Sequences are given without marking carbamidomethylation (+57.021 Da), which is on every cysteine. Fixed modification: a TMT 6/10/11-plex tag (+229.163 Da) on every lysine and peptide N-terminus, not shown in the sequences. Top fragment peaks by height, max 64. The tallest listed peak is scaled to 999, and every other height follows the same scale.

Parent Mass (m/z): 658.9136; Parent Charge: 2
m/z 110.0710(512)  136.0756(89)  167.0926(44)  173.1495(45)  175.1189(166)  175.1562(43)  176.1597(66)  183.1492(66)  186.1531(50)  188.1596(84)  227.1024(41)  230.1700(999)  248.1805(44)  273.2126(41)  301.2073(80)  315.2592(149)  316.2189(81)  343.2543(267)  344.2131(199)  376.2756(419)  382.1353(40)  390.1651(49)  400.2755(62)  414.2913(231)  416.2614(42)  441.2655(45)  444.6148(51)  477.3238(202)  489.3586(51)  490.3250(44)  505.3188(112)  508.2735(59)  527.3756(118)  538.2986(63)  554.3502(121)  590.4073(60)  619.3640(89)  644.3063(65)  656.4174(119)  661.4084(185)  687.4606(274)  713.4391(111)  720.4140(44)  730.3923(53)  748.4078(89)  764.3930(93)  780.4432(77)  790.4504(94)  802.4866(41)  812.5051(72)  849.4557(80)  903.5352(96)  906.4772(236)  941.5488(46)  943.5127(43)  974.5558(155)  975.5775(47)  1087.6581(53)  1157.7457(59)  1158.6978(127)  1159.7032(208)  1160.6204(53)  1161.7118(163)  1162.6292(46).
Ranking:
  LALEGVEK [99%]
PTMs: only the fixed ones; Monoisotopic mass: 1315.8117 Da; Precursor error: +0.7 ppm; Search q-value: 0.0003; Stretches of unproven order: none
What each peak is: y1 (376.2756) | y2 (505.3188) | y4 (661.4084) | y5 (790.4504) | y6 (903.5352) | b1 (343.2543) | b2 (414.2913) | b3 (527.3756) | b4 (656.4174) | b5 (713.4391) | b6 (812.5051) | b7 (941.5488) | a1 (315.2592) | intact tag (230.1700)

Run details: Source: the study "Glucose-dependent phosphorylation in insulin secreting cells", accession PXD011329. Sample: Rattus norvegicus. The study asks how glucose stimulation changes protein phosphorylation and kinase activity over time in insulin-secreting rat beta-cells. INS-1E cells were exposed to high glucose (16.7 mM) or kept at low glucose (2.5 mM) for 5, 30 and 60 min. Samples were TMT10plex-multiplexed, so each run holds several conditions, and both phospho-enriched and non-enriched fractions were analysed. Recorded for this sample: strain: INS-1E; material: cell lysate; medium: Krebs-Ringer bicarbonate HEPES buffer; multiplexed conditions: high glucose 16.7 mM and low glucose 2.5 mM at 5, 30 and 60 min. The proteins underwent trypsin digestion. Acquisition was done on LTQ Orbitrap Elite.